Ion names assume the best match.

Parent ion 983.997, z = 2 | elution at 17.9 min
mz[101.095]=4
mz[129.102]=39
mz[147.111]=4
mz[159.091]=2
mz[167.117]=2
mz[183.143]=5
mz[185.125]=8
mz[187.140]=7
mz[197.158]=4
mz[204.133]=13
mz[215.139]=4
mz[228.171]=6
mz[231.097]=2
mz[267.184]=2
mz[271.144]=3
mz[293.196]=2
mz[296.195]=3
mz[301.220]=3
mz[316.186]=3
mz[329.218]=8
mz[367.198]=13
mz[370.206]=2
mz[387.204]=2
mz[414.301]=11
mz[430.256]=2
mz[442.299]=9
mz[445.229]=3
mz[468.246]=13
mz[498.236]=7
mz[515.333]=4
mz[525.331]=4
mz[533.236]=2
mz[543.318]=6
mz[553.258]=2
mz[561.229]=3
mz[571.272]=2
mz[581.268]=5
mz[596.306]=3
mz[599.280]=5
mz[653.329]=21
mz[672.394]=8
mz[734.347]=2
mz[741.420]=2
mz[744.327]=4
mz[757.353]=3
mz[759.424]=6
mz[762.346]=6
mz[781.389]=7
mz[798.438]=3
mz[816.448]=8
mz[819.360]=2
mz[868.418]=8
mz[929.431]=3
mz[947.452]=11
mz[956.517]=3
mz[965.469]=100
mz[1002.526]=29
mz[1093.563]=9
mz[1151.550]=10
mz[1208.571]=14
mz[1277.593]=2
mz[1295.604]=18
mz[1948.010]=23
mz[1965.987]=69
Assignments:
147.111	y1
204.133	y2
367.198	y3
468.246	y4
596.306	y5
653.329	y6
781.389	y7
868.418	y8
965.469	y9
1151.550	y10
1208.571	y11
1295.604	y12
228.171	b2
329.218	b3
442.299	b4
672.394	b6
759.424	b7
816.448	b8
1002.526	b9
129.102	y1-H2O
947.452	y9-H2O
1277.593	y12-H2O
741.420	b7-H2O
798.438	b8-H2O
301.220	a3
215.139	internal-TI
231.097	internal-TE
316.186	internal-TIT
445.229	internal-TITE
599.280	internal-PSQGQT
159.091	imm(W)
Proposed peptide: KVTITESGWPSQGQTYGK - very high
Chemical formula: C87H135N23O29
Calculated monoisotopic mass: 1965.9796 Da
Share of listed intensity explained: 64%
Bond coverage: 15 of 17
Stretches of unproven order: K1-V2, T5-E6

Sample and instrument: Proteins were cut into peptides with trypsin.